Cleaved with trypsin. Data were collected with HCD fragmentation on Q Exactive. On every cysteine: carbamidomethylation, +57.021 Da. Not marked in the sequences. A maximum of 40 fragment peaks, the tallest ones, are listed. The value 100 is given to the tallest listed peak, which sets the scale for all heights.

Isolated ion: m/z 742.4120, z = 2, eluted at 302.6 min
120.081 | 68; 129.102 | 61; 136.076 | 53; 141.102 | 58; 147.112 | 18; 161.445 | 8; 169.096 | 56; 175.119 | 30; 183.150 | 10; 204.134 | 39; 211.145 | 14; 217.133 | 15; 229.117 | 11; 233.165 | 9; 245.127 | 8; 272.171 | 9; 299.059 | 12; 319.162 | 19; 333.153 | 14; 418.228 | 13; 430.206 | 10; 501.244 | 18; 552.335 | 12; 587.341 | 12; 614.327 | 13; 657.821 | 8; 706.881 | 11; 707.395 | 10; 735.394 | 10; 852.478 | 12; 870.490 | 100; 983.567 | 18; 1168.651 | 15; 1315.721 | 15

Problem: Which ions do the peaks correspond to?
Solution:
F immonium: 120.081
y1-H2O: 129.102
a2: 141.102
y1: 147.112
b2: 169.096
int(LP-CO): 183.150
y2: 204.134
int(LP): 211.145
int(PF-CO): 217.133
int(EV): 229.117
int(PF): 245.127
y3: 319.162
int(FGQ): 333.153
y4: 418.228
int(PFGQ): 430.206
b5: 501.244
int(PILEV): 552.335
b6: 614.327
y8-H2O: 852.478
y8: 870.490
y9: 983.567
y11: 1168.651
y12: 1315.721

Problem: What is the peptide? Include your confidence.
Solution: APFGQLPILEVDGK (prob. 99%)

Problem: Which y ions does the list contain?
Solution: y1, y2, y3, y4, y8, y9, y11 and y12.